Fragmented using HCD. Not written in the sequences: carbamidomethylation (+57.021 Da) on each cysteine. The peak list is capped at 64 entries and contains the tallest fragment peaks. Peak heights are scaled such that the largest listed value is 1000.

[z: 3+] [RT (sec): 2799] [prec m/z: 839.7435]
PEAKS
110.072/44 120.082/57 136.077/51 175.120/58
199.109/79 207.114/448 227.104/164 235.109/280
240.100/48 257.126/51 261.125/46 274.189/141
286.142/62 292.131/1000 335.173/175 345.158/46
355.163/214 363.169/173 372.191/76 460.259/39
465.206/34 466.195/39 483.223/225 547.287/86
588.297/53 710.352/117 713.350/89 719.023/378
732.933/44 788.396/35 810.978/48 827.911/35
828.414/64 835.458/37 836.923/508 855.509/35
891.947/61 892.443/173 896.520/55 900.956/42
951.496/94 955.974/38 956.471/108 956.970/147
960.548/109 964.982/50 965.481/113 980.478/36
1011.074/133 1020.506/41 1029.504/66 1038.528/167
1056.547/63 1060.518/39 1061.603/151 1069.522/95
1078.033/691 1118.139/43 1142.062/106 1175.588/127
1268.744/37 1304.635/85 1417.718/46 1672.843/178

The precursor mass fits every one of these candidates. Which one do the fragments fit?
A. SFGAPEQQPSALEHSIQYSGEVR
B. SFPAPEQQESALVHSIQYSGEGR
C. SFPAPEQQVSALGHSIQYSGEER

Option A. Matches (b and y ions) = 22 for A, 3 for B and 3 for C.

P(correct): 99%
Interpreted peaks: 175.120 y(1), 274.189 y(2), 460.259 y(4), 547.287 y(5), 710.352 y(6), 951.496 y(8), 1038.528 y(9), 1175.588 y(10), 588.297 y(10)++, 1304.635 y(11), 1417.718 y(12), 788.396 y(14)++, 1672.843 y(15), 836.923 y(15)++, 900.956 y(16)++, 964.982 y(17)++, 1029.504 y(18)++, 1078.033 y(19)++, 1142.062 y(21)++, 235.109 b(2), 292.131 b(3), 363.169 b(4), 827.911 y(15)-H2O++, 828.414 y(15)-NH3++, 891.947 y(16)-H2O++, 892.443 y(16)-NH3++, 955.974 y(17)-H2O++, 956.471 y(17)-NH3++, 1069.522 y(19)-NH3++, 345.158 b(4)-H2O, 207.114 a(2), 335.173 a(4), 199.109 int PE-CO, 227.104 int PE, 257.126 int QQ, 286.142 int GEV, 355.163 int PEQ, 483.223 int PEQQ, 110.072 immonium H, 120.082 immonium F, 136.077 immonium Y, 956.970 y(17)-NH3++ iso1, 965.481 y(17)++ iso1